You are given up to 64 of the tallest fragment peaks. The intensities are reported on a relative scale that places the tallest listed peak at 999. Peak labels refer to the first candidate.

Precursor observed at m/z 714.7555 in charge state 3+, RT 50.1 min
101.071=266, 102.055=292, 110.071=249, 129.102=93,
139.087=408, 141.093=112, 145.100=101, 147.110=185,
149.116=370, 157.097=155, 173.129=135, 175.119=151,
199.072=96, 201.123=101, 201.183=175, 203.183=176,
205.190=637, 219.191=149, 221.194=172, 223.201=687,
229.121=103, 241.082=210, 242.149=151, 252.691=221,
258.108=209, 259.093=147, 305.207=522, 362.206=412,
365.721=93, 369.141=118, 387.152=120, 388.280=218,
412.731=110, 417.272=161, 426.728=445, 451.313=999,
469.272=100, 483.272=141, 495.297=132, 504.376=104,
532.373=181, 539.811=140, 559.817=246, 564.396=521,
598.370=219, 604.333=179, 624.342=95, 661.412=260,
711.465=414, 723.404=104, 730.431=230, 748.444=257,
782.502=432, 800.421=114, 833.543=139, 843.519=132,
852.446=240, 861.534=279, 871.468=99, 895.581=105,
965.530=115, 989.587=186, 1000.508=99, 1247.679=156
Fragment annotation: [(101.07, "Imm-Q"), (102.06, "Imm-E"), (365.72, "b4-H2O(2+)"), (451.31, "y1"), (495.30, "b6(2+)"), (504.38, "a2"), (532.37, "b2"), (559.82, "b7(2+)"), (564.40, "y2"), (624.34, "b8(2+)"), (661.41, "b3"), (711.47, "y3"), (730.43, "b4-H2O"), (748.44, "b4"), (782.50, "y4"), (843.52, "b5-H2O"), (861.53, "b5"), (895.58, "y5"), (989.59, "b6"), (1247.68, "b8")]
Peptide: K[+304.2054]VESLQEEIAFLK[+304.2054]
Certainty: high, 98%
Mods: an iTRAQ 8-plex tag on K1 and an iTRAQ 8-plex tag on K13 | Molecular formula: C84[13C]14H164N22[15N]2O28 | Share of listed intensity explained: 37% | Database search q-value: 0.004 | Species: Capra hircus | Neutral mass: 2141.245 Da

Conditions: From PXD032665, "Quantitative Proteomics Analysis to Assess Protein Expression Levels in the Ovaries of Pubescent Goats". Species: Capra hircus. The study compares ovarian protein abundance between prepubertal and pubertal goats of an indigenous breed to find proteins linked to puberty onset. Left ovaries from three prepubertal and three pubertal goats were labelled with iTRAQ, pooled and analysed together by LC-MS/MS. Experimental condition: strain: Anhui white goat; material: ovary; itraq mix: prepubertal and pubertal ovaries. Enzymatic digestion was performed using trypsin. The mass spectrometer used for acquisition was Q Exactive HF.